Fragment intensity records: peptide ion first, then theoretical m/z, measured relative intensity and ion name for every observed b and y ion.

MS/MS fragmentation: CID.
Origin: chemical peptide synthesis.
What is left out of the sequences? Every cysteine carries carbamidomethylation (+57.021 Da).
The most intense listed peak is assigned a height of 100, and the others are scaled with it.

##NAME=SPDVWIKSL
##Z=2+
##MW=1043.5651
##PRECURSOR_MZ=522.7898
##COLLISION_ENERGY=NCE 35
m/z | Height | label
:-: | :-: | :-:
185.092 | 6 | b2
219.134 | 23 | y2
300.119 | 29 | b3
323.700 | 2 | y5 2+
347.229 | 36 | y3
373.234 | 1 | y6 2+
399.187 | 47 | b4
413.727 | 3 | b7 2+
430.747 | 3 | y7 2+
457.243 | 25 | b8 2+
460.313 | 33 | y4
479.274 | 30 | y8 2+
585.267 | 24 | b5
646.392 | 100 | y5
698.351 | 44 | b6
745.461 | 14 | y6
826.446 | 30 | b7
860.488 | 19 | y7
913.478 | 12 | b8
957.540 | 1 | y8
END

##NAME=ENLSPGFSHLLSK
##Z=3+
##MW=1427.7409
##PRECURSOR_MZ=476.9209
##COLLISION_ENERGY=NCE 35
m/z | Height | label
:-: | :-: | :-:
147.113 | 1 | y1
174.118 | 1 | y3 2+
234.145 | 1 | y2
244.093 | 2 | b2
299.190 | 1 | y5 2+
342.706 | 6 | y6 2+
347.229 | 1 | y3
357.177 | 1 | b3
416.240 | 3 | y7 2+
444.209 | 1 | b4
460.313 | 2 | y4
485.225 | 1 | b9 2+
536.793 | 100 | y10 2+
541.262 | 1 | b5
541.767 | 1 | b10 2+
593.335 | 22 | y11 2+
597.372 | 1 | y5
598.283 | 1 | b6
598.309 | 1 | b11 2+
641.825 | 1 | b12 2+
650.356 | 1 | y12 2+
684.404 | 1 | y6
745.352 | 1 | b7
831.472 | 1 | y7
832.384 | 1 | b8
888.494 | 1 | y8
985.547 | 1 | y9
1072.579 | 1 | y10
END

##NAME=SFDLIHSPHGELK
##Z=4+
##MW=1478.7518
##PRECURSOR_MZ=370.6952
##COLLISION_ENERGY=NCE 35
m/z | Height | label
:-: | :-: | :-:
147.113 | 1 | y1
195.111 | 1 | y5 3+
195.123 | 1 | y3 2+
227.462 | 1 | y6 3+
235.108 | 6 | b2
256.473 | 1 | y7 3+
260.197 | 3 | y2
292.164 | 2 | y5 2+
302.159 | 2 | y8 3+
340.690 | 2 | y6 2+
345.507 | 2 | b9 3+
350.135 | 2 | b3
357.184 | 2 | b6 2+
364.514 | 2 | b10 3+
377.549 | 1 | y10 3+
384.206 | 1 | y7 2+
389.239 | 1 | y3
400.701 | 1 | b7 2+
407.528 | 1 | b11 3+
415.891 | 100 | y11 3+
445.223 | 1 | b12 3+
446.261 | 2 | y4
449.227 | 1 | b8 2+
452.735 | 5 | y8 2+
463.219 | 1 | b4
464.914 | 24 | y12 3+
509.277 | 6 | y9 2+
517.756 | 1 | b9 2+
565.819 | 1 | y10 2+
576.303 | 1 | b5
583.320 | 1 | y5
610.788 | 1 | b11 2+
623.333 | 1 | y11 2+
667.330 | 1 | b12 2+
680.373 | 1 | y6
767.405 | 1 | y7
800.394 | 1 | b7
904.464 | 1 | y8
END

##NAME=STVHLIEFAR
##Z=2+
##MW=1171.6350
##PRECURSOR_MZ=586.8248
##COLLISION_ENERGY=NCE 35
m/z | Height | label
:-: | :-: | :-:
175.119 | 2 | y1
189.087 | 1 | b2
246.156 | 2 | y2
288.155 | 1 | b3
318.179 | 1 | y5 2+
326.195 | 1 | b6 2+
393.224 | 18 | y3
425.214 | 22 | b4
443.251 | 100 | y7 2+
464.250 | 1 | b8 2+
492.785 | 35 | y8 2+
499.769 | 1 | b9 2+
522.267 | 32 | y4
538.298 | 34 | b5
543.309 | 4 | y9 2+
635.351 | 78 | y5
651.382 | 10 | b6
748.435 | 73 | y6
780.425 | 8 | b7
885.494 | 30 | y7
927.493 | 2 | b8
984.562 | 4 | y8
998.531 | 3 | b9
1085.610 | 1 | y9
END

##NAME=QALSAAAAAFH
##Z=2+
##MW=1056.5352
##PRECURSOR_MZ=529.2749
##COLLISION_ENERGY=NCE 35
m/z | Height | label
:-: | :-: | :-:
156.077 | 4 | y1
200.103 | 11 | b2
303.145 | 17 | y2
313.187 | 22 | b3
373.185 | 4 | y8 2+
374.182 | 49 | y3
400.219 | 8 | b4
429.727 | 12 | y9 2+
445.219 | 69 | y4
465.246 | 1 | y10 2+
471.256 | 9 | b5
516.257 | 68 | y5
542.293 | 4 | b6
587.294 | 100 | y6
613.330 | 5 | b7
658.331 | 43 | y7
684.367 | 6 | b8
745.363 | 60 | y8
755.405 | 3 | b9
858.447 | 35 | y9
902.473 | 3 | b10
929.484 | 2 | y10
END